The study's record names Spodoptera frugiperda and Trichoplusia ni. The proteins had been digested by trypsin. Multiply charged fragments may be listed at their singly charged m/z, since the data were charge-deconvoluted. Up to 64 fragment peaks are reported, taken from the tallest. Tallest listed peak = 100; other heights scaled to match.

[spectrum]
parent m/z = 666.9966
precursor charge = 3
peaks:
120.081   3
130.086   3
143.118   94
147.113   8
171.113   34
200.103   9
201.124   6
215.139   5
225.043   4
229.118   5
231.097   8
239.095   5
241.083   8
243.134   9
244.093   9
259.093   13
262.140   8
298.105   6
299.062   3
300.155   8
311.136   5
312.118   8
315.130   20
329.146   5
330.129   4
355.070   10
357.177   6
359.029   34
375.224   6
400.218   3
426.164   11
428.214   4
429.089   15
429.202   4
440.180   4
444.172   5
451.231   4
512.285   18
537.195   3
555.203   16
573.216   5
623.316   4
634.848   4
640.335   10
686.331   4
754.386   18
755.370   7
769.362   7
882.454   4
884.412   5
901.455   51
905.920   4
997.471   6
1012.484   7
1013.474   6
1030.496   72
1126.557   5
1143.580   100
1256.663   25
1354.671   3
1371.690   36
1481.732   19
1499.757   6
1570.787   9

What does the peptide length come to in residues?
17 amino acid residues.

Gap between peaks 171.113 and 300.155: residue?
The peaks are 129.042 apart, matching glutamate (E) with residue mass 129.043.

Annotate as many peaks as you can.
147.113,y1
262.140,y2
375.224,y3
512.285,y4
754.386,y6
901.455,y7
451.231,y7^2
1030.496,y8
1143.580,y9
1256.663,y10
1371.690,y11
1499.757,y12
1570.787,y13
171.113,b2
300.155,b3
429.202,b4
130.086,y1-NH3
623.316,y5-NH3
1012.484,y8-H2O
1013.474,y8-NH3
1126.557,y9-NH3
1354.671,y11-NH3
1481.732,y12-H2O
143.118,a2
200.103,AQ internal
201.124,DI-CO internal
215.139,LE-CO internal
229.118,DI internal
231.097,EE-CO internal
241.083,EE-H2O internal
243.134,LE internal
244.093,QD internal
259.093,EE internal
311.136,EAQ-H2O internal
312.118,EEA-H2O internal
315.130,AQD internal
329.146,EAQ internal
330.129,EEA internal
357.177,QDI internal
428.214,AQDI internal
444.172,EAQD internal
120.081,immonium F

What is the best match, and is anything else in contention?
GLEEAQDILEFNQHLDK
Confidence in the match: 99%

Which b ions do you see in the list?
b2, b3 and b4.

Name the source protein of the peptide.
Spectrin beta chain, non-erythrocytic 1 (LOC118278469, A0A9R0E5Y1, Spodoptera frugiperda), residues 2379 to 2395 (not unique: other genes encoding it, 3).

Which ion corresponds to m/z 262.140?
m/z 262.140, ion y2, the last 2 residues (DK), charge 1+.

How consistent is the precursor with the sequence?
The error is -0.7 ppm, given a calculated m/z of 666.9971.